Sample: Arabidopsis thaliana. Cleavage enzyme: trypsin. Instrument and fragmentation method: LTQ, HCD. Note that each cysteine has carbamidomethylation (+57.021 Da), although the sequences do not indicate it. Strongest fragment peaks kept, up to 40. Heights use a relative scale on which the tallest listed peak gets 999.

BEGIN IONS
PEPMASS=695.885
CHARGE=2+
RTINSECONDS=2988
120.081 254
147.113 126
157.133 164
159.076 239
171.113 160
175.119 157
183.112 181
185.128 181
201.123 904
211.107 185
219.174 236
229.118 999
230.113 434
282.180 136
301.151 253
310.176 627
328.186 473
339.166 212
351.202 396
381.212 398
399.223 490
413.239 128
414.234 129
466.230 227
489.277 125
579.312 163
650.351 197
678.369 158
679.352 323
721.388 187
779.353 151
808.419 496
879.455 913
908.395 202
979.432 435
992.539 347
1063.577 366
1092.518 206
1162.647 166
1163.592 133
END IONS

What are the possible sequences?
EVVAIASAALDGFK, 0.99

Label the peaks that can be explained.
229.118 is b2+, 879.455 is y9+, 201.123 is a2+, 310.176 is b3-H2O+, 808.419 is y8+, 399.223 is b4+, 328.186 is b3+, 230.113 is internal-ASA, 381.212 is b4-H2O+, 351.202 is y3+, 1063.577 is y11+, 992.539 is y10+, 120.081 is F immonium, 301.151 is internal-ASAA, 159.076 is internal-AS, 466.230 is y4+, 650.351 is y6+, 721.388 is y7+, 211.107 is b2-H2O+, 185.128 is internal-AI, 1162.647 is y12+, 157.133 is internal-AI-CO, 579.312 is y5+, 171.113 is internal-VA, 147.113 is y1+